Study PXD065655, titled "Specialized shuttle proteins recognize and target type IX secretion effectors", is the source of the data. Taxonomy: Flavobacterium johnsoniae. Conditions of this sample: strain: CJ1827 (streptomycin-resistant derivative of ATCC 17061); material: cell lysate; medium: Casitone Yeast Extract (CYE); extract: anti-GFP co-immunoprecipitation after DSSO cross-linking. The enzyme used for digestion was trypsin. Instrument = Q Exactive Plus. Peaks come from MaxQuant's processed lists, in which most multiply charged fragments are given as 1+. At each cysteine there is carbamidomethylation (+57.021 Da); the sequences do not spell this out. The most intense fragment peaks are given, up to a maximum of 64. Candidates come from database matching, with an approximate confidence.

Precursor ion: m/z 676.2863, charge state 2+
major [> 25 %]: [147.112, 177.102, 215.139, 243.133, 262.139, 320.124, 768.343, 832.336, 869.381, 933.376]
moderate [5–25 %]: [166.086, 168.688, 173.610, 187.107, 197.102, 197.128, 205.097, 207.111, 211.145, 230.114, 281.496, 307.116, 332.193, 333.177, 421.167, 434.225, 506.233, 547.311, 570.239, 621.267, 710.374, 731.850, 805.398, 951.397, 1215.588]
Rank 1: GFDVTFDTM(+15.99)M(+15.99)R
P(correct): 99%
Other possibilities: n/a
Mods: oxidation on M9 and oxidation on M10; Elemental formula: C57H86N14O20S2; Intensity explained: 42%; Cleavages seen: 5 of 10; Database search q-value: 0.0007; Residues the ladder does not order: G1-F2, F6-D7, T8-R11
Annotated peaks: y4 = 570.239, y6 +FD = 832.336, y7 +T = 933.376, b2 +GF = 205.097, b3 +D = 320.124, y5-CH4SO = 621.267, y7-CH4SO = 869.381, a2 = 177.102